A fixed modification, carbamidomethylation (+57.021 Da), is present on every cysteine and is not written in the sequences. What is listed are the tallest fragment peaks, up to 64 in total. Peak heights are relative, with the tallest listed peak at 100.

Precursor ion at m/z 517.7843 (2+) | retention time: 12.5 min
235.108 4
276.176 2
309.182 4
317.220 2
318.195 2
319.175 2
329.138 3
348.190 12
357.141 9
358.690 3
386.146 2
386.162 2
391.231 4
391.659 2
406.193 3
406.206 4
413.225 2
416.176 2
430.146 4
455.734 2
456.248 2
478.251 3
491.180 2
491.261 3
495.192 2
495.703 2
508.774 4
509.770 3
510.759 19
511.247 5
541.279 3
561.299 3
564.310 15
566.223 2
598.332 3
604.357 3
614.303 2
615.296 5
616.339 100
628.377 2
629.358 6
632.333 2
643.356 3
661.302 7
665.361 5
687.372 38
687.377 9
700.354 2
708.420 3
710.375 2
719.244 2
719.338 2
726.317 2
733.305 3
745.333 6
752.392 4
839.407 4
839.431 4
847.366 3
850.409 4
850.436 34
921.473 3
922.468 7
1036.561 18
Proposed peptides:
1) IAYAPISSGR: near certain, 99%
Modified residues: none | Molecular formula: C46H75N13O14 | Monoisotopic mass: 1033.5556 Da | Error: -1.5 ppm | Bond coverage: 6 of 9 | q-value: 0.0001 | From protein: ErfK/YbiS/YcfS/YnhG family protein (Amuc_0385, B2UNB2) | Position in protein: 94-103 | Observed mass: 1033.554 Da
Assigned peaks:
ion	m/z
internal AY	235.108
y3+	319.175
b3+	348.190
y4+	406.206
prec-H2O++	508.774
y6-H2O+	598.332
y6+	616.339
b6+	629.358
y7+	687.377
y8+	850.436
y9+	921.473

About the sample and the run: Derived from Akkermansia muciniphila ATCC BAA-835. Sample conditions: strain: ATCC BAA-835; treatment: monoculture; medium: BHI base medium; material: cell pellet; time: 24 h. Proteolysis was carried out with trypsin. Analysis was carried out on timsTOF Pro.